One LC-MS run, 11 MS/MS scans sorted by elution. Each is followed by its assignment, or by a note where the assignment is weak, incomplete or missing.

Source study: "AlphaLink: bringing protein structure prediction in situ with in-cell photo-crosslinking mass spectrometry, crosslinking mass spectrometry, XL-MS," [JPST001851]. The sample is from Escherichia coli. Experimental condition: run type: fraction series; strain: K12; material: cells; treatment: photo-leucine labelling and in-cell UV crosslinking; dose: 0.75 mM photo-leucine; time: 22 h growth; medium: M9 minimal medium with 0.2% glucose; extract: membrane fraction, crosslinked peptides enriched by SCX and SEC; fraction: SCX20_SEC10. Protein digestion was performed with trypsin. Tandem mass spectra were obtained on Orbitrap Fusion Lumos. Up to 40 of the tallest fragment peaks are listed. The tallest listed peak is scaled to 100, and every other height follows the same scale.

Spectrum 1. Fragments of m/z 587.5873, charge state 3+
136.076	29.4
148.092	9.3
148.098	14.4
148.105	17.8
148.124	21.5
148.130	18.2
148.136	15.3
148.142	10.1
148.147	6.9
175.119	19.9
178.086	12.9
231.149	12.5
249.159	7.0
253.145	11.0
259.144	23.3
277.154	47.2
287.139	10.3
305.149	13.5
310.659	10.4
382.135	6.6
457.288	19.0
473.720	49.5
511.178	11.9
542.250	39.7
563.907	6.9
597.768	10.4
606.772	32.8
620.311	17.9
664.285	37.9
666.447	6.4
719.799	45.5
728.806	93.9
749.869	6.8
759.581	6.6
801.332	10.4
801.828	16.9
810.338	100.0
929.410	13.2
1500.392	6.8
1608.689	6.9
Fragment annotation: no assignments
Putative peptide: unassigned

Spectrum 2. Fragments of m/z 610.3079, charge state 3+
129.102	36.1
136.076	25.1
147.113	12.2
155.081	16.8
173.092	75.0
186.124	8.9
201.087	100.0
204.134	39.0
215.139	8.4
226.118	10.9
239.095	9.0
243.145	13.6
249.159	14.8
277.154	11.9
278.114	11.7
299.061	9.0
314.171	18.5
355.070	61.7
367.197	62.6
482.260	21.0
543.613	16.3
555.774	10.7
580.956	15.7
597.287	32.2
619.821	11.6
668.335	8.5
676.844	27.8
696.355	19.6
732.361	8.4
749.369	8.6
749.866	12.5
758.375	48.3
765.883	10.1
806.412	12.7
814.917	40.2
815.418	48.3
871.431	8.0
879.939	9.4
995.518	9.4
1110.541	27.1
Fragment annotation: no assignments
Putative peptide: none found

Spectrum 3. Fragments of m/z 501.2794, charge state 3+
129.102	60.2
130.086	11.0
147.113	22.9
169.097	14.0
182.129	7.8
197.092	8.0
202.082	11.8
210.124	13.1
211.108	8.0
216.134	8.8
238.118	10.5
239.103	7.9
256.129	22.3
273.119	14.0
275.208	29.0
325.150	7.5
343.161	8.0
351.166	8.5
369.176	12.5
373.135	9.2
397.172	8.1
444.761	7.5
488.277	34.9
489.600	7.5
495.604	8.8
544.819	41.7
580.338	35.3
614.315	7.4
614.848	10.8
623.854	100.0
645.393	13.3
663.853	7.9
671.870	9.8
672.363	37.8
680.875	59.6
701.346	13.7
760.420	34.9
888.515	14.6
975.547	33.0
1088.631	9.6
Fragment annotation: no assignments
Putative peptide: no reliable match

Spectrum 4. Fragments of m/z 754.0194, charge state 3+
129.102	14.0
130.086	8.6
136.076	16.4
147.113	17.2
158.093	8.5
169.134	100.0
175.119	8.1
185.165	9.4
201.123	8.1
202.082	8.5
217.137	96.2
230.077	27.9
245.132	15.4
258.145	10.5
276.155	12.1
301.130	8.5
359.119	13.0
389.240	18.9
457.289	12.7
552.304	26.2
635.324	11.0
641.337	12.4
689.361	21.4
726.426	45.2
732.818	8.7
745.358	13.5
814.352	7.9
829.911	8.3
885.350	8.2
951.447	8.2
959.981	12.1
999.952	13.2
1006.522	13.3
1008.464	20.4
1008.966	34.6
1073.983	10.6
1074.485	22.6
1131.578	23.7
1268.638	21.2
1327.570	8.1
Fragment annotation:
  147.113 y1 +K
  276.155 y2 +E
  389.240 y3 +L
  552.304 y4 +Y
  689.361 y5 +H
  1131.578 y10
  1268.638 y11 +H
  951.447 y16(2+)
  1008.464 y17(2+) +N
  1073.983 y18(2+) +M
  245.132 b2 +IM
  129.102 y1-18
  130.086 y1-17
  258.145 y2-18
  999.952 y17-17(2+)
  217.137 a2
  202.082 internal-ND-28
  230.077 internal-ND
  301.130 internal-HY
  359.119 internal-NDE
  136.076 imm. Y
  1008.966 y17(2+) iso1
  1074.485 y18(2+) iso1
Putative peptide: IMNDENFQHGGTNIHYLEK [0.99]

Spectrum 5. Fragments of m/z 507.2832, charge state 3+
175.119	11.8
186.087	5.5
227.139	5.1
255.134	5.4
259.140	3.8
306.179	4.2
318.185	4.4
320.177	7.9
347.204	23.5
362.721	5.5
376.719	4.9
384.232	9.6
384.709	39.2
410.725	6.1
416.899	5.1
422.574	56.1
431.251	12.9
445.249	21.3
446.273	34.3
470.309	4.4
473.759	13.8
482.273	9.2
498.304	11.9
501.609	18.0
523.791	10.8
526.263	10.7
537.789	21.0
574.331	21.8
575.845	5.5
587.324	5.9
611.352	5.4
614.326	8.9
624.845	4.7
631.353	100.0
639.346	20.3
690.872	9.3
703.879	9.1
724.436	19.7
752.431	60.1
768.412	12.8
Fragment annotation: no assignments
Putative peptide: not identified

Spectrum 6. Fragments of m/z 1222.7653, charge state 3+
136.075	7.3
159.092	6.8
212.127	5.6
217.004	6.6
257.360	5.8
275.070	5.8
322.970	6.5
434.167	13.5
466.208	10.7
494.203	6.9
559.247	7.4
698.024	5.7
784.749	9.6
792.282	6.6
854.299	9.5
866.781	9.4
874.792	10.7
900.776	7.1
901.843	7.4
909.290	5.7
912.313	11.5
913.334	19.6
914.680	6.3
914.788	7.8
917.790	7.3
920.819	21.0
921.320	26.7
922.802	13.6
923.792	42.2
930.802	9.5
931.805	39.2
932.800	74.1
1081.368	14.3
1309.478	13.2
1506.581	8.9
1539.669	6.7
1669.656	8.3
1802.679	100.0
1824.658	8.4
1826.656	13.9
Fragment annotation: no assignments
Putative peptide: none found

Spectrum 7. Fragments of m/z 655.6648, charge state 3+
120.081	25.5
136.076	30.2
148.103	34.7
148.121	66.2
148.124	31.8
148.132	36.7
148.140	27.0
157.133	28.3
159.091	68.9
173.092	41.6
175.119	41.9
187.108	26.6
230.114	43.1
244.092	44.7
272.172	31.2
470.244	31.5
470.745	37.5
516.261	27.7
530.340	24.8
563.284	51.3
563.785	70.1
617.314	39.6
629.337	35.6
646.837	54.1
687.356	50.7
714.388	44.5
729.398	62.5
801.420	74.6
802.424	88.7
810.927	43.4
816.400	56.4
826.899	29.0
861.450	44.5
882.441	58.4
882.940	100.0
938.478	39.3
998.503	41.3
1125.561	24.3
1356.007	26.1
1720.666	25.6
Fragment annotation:
  175.119 y1 +R
  530.340 y4 +VQK
  629.337 y10(2+)
  729.398 y12(2+) +SL
  810.927 y13(2+) +Y
  861.450 y14(2+) +T
  244.092 b2 +DQ
  120.081 imm. F
  136.076 imm. Y
Putative peptide: DQTYSLESFLNHVQKR [0.90]

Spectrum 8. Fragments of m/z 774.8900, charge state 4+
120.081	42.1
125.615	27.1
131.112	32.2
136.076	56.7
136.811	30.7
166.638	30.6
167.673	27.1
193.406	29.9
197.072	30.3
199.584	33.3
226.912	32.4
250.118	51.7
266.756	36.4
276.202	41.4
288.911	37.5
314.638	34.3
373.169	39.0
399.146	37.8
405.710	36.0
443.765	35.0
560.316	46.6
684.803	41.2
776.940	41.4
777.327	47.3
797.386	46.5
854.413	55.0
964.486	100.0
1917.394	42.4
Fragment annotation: no assignments
Putative peptide: unknown

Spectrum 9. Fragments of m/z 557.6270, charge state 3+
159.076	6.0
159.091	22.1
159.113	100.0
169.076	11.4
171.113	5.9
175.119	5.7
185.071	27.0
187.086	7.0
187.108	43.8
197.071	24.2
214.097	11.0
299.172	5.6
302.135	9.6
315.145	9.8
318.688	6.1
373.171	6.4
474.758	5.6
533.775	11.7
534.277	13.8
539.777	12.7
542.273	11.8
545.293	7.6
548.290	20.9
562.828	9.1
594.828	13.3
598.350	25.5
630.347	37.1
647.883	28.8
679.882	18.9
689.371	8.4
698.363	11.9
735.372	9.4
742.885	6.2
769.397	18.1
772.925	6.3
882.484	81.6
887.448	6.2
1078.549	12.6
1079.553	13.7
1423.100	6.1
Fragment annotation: no assignments
Putative peptide: unidentified

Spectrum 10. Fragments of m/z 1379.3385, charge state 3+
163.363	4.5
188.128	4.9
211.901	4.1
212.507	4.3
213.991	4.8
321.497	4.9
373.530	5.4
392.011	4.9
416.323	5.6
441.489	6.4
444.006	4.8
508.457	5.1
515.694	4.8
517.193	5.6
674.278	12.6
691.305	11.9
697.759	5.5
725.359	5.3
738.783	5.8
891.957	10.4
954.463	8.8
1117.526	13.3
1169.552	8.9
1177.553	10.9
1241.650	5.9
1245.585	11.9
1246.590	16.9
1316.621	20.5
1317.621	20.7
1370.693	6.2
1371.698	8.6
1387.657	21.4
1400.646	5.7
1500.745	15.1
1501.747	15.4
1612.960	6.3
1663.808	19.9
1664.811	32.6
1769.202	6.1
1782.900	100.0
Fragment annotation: no assignments
Putative peptide: unidentified

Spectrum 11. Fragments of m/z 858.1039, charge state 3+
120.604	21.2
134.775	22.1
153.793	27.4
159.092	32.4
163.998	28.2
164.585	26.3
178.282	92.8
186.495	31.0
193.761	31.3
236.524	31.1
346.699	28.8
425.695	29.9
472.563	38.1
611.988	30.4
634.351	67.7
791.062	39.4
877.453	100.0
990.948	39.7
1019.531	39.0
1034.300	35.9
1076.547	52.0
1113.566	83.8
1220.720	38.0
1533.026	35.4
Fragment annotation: no assignments
Putative peptide: unknown